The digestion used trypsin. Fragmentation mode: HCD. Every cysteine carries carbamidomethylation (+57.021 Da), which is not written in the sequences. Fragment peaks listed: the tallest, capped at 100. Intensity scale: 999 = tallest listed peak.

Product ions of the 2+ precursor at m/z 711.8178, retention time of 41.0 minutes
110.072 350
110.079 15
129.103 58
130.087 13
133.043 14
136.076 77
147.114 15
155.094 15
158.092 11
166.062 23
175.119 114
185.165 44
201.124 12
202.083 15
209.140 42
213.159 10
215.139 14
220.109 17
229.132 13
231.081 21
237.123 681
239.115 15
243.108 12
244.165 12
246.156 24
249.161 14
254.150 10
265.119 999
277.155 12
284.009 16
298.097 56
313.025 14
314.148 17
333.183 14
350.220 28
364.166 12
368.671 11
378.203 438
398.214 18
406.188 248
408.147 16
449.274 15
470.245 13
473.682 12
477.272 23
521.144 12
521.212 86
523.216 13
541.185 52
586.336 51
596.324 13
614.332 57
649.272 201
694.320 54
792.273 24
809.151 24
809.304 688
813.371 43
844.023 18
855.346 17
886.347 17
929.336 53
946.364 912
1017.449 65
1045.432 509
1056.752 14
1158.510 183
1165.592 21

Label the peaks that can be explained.
175.12	y1
246.16	y2
406.19	y3
521.21	y4
649.27	y5
809.30	y6
946.36	y7
473.68	y7++
1045.43	y8
523.22	y8++
1158.51	y9
265.12	b2
378.20	b3
477.27	b4
614.33	b5
1017.45	b8
158.09	y1-NH3
229.13	y2-NH3
792.27	y6-NH3
929.34	y7-NH3
596.32	b5-H2O
237.12	a2
449.27	a4
586.34	a5
185.17	internal-IV-CO
213.16	internal-IV
249.16	internal-YI-CO
277.16	internal-YI
298.10	internal-HC
350.22	internal-IVH
541.19	internal-HCQD
110.07	immonium H
133.04	immonium C(cam)
136.08	immonium Y

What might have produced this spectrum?
  TYIVHCQDCAR | 99%

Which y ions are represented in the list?
y1, y2, y3, y4, y5, y6, y7, y8 and y9.

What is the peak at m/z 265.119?
m/z 265.119 represents b2, namely the first 2 residues (TY), charge 1+.

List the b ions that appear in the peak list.
b2, b3, b4, b5 and b8.

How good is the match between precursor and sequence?
Calculation gives m/z 711.8163, hence an error of +2.1 ppm.